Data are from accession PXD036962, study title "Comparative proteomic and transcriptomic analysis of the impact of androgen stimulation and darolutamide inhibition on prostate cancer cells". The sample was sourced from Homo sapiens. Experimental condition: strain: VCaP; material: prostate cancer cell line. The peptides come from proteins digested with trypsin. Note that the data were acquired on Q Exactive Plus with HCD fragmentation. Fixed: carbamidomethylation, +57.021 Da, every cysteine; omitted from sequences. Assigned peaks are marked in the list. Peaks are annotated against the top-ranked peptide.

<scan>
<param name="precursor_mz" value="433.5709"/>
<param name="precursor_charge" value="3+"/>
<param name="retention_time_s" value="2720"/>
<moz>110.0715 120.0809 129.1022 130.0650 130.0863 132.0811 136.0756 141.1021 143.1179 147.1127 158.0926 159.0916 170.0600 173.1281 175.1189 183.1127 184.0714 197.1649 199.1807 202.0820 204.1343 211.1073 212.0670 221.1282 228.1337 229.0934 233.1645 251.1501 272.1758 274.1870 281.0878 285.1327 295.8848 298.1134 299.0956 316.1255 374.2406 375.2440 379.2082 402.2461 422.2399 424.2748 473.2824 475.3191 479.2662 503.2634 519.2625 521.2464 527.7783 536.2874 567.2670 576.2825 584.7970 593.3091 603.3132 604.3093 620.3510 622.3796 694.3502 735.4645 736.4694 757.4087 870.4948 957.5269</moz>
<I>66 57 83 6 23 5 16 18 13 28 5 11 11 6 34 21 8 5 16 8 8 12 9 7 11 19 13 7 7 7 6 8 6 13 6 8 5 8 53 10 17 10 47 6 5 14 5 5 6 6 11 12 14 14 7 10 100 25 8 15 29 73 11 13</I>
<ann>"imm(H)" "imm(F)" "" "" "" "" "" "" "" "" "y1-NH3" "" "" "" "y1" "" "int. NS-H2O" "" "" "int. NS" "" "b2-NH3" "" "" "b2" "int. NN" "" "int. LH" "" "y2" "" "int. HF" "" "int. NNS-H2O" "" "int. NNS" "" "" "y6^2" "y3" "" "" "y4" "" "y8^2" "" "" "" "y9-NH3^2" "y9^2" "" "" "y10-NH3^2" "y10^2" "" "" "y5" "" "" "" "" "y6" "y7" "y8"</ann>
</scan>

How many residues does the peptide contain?
Residues: 11.

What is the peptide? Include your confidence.
LNNSLHFAQVR (99%)

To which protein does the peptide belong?
N-alpha-acetyltransferase 25, NatB auxiliary subunit (NAA25, Q14CX7), residues 603 to 613.